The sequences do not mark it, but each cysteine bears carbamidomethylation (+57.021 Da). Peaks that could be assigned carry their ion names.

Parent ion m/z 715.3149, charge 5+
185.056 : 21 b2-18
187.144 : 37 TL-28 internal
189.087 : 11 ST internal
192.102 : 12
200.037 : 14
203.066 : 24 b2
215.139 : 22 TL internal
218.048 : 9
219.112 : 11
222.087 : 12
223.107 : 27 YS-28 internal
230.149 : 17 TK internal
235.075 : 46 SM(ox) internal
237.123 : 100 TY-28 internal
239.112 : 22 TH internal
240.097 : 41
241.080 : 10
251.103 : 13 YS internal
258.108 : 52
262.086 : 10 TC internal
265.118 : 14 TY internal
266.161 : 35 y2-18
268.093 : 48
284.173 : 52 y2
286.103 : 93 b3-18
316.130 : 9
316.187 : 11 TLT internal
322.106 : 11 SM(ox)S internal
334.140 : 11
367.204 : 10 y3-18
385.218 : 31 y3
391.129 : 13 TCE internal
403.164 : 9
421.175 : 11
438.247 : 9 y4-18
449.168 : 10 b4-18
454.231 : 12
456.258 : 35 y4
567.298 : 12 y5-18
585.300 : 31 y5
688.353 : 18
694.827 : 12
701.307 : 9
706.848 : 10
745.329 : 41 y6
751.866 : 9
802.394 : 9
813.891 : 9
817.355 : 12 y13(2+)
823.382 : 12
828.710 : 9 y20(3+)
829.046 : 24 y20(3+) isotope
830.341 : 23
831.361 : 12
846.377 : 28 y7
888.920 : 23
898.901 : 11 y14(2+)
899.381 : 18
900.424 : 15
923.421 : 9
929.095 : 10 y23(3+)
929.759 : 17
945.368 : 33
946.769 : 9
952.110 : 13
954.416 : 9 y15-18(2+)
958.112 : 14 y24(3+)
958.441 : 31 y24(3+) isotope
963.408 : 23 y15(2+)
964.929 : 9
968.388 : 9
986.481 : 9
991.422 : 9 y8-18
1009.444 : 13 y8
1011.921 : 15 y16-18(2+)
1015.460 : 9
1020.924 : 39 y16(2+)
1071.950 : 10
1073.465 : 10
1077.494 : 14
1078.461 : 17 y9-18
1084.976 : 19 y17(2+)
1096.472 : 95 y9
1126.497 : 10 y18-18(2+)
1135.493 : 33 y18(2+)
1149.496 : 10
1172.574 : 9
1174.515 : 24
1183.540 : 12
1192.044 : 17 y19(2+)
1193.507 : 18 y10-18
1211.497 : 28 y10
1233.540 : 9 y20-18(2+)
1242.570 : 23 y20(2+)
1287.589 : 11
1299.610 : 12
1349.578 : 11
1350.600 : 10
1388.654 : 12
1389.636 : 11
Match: DSTYSM(ox)SSTLTLTKDEYERHN(deam)SYTCEATHK 95%
Chemical formula: C148H226N40O59S2
Calculated monoisotopic mass: 3571.5355 Da
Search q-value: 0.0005
Residues whose order the peaks leave open: D1-S2, T3-M6, S8-L10, E18-H20, H29-K30

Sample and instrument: Proteolytic enzyme: trypsin. Instrument and fragmentation method: Q Exactive, HCD.